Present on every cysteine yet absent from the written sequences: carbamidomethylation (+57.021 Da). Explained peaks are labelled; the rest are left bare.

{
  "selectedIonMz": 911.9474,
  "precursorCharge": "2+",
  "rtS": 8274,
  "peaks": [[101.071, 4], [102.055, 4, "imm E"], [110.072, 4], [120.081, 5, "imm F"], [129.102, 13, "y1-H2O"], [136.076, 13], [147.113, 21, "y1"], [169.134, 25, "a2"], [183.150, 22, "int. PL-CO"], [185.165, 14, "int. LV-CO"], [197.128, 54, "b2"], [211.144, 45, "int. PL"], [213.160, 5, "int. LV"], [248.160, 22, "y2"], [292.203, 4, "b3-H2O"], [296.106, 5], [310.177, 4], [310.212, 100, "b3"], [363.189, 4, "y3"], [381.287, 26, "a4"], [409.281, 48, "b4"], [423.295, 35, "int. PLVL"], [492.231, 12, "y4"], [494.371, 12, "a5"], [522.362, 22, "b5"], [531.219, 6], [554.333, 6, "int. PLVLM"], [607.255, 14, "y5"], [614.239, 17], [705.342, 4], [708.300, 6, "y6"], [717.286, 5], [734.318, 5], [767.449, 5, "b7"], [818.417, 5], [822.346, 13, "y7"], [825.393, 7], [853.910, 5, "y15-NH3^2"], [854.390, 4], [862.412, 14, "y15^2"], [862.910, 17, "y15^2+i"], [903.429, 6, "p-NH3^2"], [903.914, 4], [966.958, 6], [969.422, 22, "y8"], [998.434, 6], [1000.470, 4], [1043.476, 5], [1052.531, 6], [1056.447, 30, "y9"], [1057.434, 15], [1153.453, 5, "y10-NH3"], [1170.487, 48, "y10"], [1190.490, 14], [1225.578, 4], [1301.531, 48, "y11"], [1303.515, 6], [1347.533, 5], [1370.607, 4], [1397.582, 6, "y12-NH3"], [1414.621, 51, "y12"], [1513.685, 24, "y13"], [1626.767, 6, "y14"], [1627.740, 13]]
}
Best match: VPLVLMNSFNTDEDTK
ID confidence: 0.99
PTMs: none | Chemical formula: C79H127N19O28S | Explained intensity: 83% | Bond coverage: 15 of 15 | Protein: UTP--glucose-1-phosphate uridylyltransferase (UGP2, Q16851) | Taxon: Homo sapiens | Observed mass: 1821.880 Da

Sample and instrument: The origin of the sample is Homo sapiens. Sample conditions: method: Q Exactive, LC-MS/MS. Fragmentation technique: HCD.